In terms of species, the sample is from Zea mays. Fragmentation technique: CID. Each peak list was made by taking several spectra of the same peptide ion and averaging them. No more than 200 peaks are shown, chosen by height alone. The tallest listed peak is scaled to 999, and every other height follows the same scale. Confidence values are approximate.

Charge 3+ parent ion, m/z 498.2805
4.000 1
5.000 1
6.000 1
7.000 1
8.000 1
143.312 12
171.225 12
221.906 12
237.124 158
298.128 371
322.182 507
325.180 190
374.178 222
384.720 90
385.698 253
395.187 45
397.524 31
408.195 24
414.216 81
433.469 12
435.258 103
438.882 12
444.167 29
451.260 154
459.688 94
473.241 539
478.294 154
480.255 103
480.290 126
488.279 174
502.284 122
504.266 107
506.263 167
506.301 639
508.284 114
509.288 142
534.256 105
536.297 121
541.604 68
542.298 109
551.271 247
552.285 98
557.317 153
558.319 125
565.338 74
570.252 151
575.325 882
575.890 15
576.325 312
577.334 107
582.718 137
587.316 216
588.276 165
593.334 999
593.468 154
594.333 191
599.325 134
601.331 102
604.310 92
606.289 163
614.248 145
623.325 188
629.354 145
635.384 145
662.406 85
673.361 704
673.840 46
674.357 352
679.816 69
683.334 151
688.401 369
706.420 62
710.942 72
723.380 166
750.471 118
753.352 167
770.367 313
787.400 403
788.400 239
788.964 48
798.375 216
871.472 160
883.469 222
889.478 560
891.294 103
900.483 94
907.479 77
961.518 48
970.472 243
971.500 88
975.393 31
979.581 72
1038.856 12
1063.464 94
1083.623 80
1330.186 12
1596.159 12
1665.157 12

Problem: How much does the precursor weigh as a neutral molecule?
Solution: 1491.820 Da. Working: subtract the proton mass 1.00728 from the m/z, then multiply by 3.

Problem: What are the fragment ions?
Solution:
| m/z | ion |
|---|---|
| 237.124 | y2 +AF |
| 374.178 | y3 +H |
| 473.241 | y4 +V |
| 673.361 | y6 +SL |
| 787.400 | y7 +N |
| 900.483 | y8 +L |
| 322.182 | b3 +LHA |
| 435.258 | b4 +L |
| 506.301 | b5 +A |
| 593.334 | b6 +S |
| 706.420 | b7 +L |
| 907.479 | b9 +NS |
| 770.367 | y7-NH3 |
| 385.698 | y7-NH3++ |
| 883.469 | y8-NH3 |
| 970.472 | y9-NH3 |
| 575.325 | b6-H2O |
| 688.401 | b7-H2O |
| 889.478 | b9-H2O |
| 502.284 | b10-NH3++ |
| 565.338 | a6 |
| 576.325 | b6-H2O 13C |
| 577.334 | b6-H2O 13C2 |
| 594.333 | b6 13C |
| 674.357 | y6 13C |
| 788.400 | y7 13C |

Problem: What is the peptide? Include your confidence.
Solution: LHALASLNSLVHAF (prob. 99%)

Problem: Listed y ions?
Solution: y2, y3, y4, y6, y7 and y8.